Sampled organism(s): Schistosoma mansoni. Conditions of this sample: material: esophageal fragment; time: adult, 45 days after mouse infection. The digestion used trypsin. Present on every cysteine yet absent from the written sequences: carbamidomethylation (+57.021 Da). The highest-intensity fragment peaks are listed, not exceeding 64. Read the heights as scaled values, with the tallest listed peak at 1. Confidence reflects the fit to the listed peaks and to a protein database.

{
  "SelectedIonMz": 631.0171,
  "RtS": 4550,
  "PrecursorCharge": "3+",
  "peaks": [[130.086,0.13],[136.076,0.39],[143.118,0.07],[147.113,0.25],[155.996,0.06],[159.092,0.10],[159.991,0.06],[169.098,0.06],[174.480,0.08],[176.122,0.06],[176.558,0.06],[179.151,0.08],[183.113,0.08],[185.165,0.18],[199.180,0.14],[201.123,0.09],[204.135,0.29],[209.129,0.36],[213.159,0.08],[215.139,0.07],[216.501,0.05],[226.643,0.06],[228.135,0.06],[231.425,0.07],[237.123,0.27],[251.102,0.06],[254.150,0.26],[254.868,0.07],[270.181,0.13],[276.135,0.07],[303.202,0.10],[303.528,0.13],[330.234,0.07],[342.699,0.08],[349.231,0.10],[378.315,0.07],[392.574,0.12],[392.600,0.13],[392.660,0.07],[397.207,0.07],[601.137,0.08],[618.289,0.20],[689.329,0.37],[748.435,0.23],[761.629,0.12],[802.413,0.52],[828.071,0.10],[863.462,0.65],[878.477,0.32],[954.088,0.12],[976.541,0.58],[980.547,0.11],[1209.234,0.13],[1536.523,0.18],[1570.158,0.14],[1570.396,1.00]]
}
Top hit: IKDMSNIIIDFQNLVK
Assignment confidence: probable, 90%
PTMs: none | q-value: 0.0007
Peak identities: 130.086 y1-NH3, 147.113 y1, 689.329 b6, 748.435 y6, 802.413 b7, 863.462 y7, 976.541 y8